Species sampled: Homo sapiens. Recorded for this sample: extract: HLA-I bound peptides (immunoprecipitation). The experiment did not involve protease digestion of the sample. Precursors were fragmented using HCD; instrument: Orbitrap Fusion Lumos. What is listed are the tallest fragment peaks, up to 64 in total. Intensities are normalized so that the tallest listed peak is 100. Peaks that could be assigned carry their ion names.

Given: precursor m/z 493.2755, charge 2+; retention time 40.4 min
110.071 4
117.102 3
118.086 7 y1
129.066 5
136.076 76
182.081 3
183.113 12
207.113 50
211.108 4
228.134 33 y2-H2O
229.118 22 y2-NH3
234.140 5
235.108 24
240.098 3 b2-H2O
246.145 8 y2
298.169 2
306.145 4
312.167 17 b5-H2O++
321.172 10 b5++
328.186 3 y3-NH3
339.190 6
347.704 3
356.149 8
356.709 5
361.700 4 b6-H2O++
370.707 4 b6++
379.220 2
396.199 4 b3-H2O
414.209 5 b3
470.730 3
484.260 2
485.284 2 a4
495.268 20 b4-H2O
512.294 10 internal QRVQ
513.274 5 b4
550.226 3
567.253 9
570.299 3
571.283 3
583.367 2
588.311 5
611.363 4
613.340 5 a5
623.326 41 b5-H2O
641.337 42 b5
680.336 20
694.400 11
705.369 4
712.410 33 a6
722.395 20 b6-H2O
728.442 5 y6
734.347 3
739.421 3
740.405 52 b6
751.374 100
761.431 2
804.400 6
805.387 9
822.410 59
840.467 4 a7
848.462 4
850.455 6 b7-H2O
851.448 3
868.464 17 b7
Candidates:
1) EQRVQVQV (99%)
PTMs: none
Formula: C41H72N14O14
Theoretical neutral mass: 984.5352 Da
Mass error: +1.2 ppm
Share of listed intensity explained: 44%
Cleavages seen: 6 of 7
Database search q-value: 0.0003
Source protein: Flotillin-1 (FLOT1, O75955)
Taxon: Homo sapiens
Measured neutral mass: 984.536 Da
Another precursor seems to contribute: YAAIRDNY, 2+, precursor 493.24. Ions: 182.081 -> y1, 235.108 -> b2, 306.145 -> b3, 567.253 -> y4, 680.336 -> y5, 751.374 -> y6, 804.400 -> b7, 822.410 -> y7